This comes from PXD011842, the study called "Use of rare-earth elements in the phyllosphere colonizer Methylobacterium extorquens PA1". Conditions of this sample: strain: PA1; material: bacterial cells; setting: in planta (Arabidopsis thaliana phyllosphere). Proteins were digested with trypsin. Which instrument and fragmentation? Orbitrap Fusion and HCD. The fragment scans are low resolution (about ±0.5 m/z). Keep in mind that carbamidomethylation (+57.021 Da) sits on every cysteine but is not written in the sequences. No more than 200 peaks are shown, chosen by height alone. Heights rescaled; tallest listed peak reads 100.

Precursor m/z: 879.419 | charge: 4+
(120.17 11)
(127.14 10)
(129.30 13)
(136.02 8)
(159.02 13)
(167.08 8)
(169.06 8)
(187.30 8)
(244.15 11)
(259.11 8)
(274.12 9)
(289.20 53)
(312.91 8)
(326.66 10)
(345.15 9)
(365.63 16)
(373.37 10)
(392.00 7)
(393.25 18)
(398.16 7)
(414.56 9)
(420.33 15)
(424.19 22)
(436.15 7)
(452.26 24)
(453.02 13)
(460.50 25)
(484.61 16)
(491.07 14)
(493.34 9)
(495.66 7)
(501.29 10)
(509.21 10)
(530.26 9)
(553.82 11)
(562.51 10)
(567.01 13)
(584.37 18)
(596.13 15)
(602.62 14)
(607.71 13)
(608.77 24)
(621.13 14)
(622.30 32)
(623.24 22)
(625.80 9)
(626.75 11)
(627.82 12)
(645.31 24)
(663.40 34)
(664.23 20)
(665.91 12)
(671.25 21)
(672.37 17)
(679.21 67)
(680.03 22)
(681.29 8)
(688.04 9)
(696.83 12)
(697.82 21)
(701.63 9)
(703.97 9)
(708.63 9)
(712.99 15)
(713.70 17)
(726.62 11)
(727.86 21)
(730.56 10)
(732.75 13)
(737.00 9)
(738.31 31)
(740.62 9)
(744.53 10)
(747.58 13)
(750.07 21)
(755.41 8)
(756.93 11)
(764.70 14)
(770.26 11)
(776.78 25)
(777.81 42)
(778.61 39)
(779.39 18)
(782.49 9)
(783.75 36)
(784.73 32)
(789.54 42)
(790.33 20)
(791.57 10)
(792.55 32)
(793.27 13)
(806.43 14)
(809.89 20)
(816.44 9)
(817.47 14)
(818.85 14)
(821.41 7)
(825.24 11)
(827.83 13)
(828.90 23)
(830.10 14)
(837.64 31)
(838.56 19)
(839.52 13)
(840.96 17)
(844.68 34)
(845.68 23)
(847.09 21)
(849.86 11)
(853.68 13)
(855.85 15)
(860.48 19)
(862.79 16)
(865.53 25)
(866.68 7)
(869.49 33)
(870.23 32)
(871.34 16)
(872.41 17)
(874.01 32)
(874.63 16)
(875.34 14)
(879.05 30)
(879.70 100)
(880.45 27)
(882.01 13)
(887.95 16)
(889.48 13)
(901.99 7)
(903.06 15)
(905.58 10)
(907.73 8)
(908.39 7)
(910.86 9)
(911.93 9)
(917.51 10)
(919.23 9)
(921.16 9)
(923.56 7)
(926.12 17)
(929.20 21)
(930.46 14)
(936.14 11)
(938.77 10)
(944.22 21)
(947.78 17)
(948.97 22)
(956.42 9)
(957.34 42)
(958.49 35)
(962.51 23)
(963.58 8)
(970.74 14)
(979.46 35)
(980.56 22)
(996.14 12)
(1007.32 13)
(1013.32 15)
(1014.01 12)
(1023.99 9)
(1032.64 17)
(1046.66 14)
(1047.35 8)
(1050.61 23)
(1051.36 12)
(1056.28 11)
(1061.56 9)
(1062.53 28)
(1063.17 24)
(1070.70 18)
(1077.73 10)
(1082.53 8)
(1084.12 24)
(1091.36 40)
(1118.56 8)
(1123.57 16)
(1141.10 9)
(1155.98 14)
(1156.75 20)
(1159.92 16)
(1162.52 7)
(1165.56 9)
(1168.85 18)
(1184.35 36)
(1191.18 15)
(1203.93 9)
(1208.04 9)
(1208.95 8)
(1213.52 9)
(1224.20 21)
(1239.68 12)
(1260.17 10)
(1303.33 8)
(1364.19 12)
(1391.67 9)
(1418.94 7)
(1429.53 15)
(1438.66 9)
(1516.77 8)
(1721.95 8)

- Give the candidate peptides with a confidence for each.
  TPGHPEYHFTTGVETTTGPLGQGVANSVGMAMGGR
Match confidence: 99%
Also possible: -

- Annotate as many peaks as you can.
  679.21: y7
289.20: y3
789.54: b23+++
957.34: b18++
1091.36: b21++
979.46: y10
663.40: b12++
622.30: y6
1062.53: b20++
865.53: y9
460.50: b8++
1050.61: y11
680.03: y7 M+1
980.56: y10 M+1
727.86: b21+++
929.20: b17++
671.25: b19+++
393.25: b4
584.37: b10++
420.33: y4
712.99: b13++
120.17: imm(F)
1391.67: y15
136.02: imm(Y)
1418.94: b28++
866.68: y9 M+1